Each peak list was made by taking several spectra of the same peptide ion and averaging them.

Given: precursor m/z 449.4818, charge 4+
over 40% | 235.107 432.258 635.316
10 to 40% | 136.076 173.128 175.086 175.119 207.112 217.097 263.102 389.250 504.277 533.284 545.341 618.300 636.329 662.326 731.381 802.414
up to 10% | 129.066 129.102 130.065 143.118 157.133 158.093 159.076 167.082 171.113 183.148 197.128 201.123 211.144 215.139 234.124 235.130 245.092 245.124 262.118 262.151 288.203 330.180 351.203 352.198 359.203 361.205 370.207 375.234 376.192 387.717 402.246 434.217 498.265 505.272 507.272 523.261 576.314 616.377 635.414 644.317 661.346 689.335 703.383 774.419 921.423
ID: AYSEAVKGDVLEMNIR
Probability: 0.90
Mods: none
Elemental formula: C77H127N21O26S
Intensity explained: 31%
Bonds covered: 7 of 15
Protein match: Probable quinol monooxygenase YgiN (ygiN, P0ADU2)
Location: 83-98
Taxon: Escherichia coli
Residues the ladder does not order: A1-Y2, S3-D9, V10-L11
Labelled peaks: 175.119 is y1, 288.203 is y2, 402.246 is y3, 533.284 is y4, 662.326 is y5, 235.107 is b2, 921.423 is b9, 158.093 is y1-NH3, 644.317 is y5-H2O, 217.097 is b2-H2O, 207.112 is a2, 136.076 is immonium Y

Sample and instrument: The sample analysed here came from Escherichia coli. Note that fragmentation was by HCD.